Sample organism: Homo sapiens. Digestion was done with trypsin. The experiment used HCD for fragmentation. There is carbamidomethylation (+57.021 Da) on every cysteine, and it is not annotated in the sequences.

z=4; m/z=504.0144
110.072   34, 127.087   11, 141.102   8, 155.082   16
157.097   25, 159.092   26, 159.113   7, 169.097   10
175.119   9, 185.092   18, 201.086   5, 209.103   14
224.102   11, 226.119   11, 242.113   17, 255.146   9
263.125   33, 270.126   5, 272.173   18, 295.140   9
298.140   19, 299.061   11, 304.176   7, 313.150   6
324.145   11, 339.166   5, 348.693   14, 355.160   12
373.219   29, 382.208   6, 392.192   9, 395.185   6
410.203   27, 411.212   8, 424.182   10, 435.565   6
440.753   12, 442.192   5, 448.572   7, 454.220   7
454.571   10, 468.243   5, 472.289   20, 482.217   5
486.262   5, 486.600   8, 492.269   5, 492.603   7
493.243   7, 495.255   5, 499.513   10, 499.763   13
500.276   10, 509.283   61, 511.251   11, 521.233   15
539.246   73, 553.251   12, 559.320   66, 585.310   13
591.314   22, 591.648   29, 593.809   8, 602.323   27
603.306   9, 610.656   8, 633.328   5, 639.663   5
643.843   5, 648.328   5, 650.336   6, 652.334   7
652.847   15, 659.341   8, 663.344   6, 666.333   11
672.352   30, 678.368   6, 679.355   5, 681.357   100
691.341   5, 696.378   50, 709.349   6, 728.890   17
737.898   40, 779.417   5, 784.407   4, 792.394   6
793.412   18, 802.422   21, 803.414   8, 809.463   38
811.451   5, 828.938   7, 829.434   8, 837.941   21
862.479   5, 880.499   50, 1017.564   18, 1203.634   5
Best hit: PSGPAELGTWHALHSVTPR
Estimated probability: 0.99
Could also be: nothing close
Formula: C90H137N27O26; Precursor error: +2.8 ppm; Intensity explained: 84%; Backbone bonds with an ion: 17 of 18; Stretches of unproven order: P1-S2
Labelled peaks: y12 2+ (681.357), b6 (539.246), y5 (559.320), y9 2+ (509.283), y8 (880.499), y6 (696.378), y13 2+ (737.898), y7 (809.463), Imm-H (110.072), y12-H2O 2+ (672.352), y16 3+ 13C (591.648), y3 (373.219), b5 (410.203), y10 2+ (602.323), Imm-W (159.092), a2 (157.097), y16 3+ (591.314), y14 2+ (802.422), y15 2+ (837.941), y4 (472.289), int. PAE (298.140), b2 (185.092), y14-H2O 2+ (793.412), y9 (1017.564), y2 (272.173), y13-H2O 2+ (728.890), b3 (242.113), int. GP (155.082), b6-H2O (521.233), y11 2+ (652.847), y6 2+ (348.693), int. HA (209.103), parent-H2O 4+ 13C (499.763), y8 2+ (440.753), int. GPAE (355.160), int. GP-CO (127.087), int. WH (324.145), a6 (511.251), b3-H2O (224.102), int. GPA (226.119), parent-H2O 4+ (499.513), int. PA (169.097), y9-H2O 2+ (500.276), y12 3+ (454.571), b5-H2O (392.192), y2-NH3 (255.146), y1 (175.119), int. PA-CO (141.102), y15-NH3 2+ (829.434), y10-NH3 2+ (593.809), b7 (652.334), y15-H2O 2+ (828.938), y13 3+ 13C (492.603), b9-H2O (792.394), int. SGPA (313.150), y6-H2O (678.368), a5 (382.208), y11 3+ (435.565), int. WHA (395.185), b8 (709.349), int. GTWH (482.217), b4 (339.166), y11-H2O 2+ (643.843), y13 3+ (492.269), y10 (1203.634), b8-H2O (691.341), int. PAELG (468.243), int. AE (201.086), y6-NH3 (679.355)